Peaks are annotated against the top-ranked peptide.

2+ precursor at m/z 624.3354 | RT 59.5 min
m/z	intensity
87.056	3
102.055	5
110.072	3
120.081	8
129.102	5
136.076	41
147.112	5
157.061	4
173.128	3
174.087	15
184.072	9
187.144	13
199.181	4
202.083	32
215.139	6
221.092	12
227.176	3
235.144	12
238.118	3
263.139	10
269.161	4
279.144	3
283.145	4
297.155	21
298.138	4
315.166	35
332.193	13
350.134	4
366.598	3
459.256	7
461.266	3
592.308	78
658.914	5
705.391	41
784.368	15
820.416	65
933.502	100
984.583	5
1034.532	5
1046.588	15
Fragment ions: 87.056 -> a1, 129.102 -> y1-H2O, 136.076 -> imm(Y), 147.112 -> y1, 174.087 -> a2, 184.072 -> b2-H2O, 199.181 -> internal-IL-CO, 202.083 -> b2, 221.092 -> internal-YG, 227.176 -> internal-IL, 297.155 -> b3-H2O, 298.138 -> b3-NH3, 315.166 -> b3, 332.193 -> y4, 592.308 -> y6, 705.391 -> y7, 820.416 -> y8, 933.502 -> y9, 1046.588 -> y10
Top hit: NSILDLPYGGAK - firm, 99%
Modifications: none; Monoisotopic mass: 1246.6558 Da; Precursor mass error: +0.4 ppm; Share of listed intensity explained: 80%

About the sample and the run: Sample source (organism): Paramecium tetraurelia. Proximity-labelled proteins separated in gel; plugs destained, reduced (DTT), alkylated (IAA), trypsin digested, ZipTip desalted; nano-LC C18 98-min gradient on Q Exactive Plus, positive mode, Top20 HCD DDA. Cleaved with trypsin.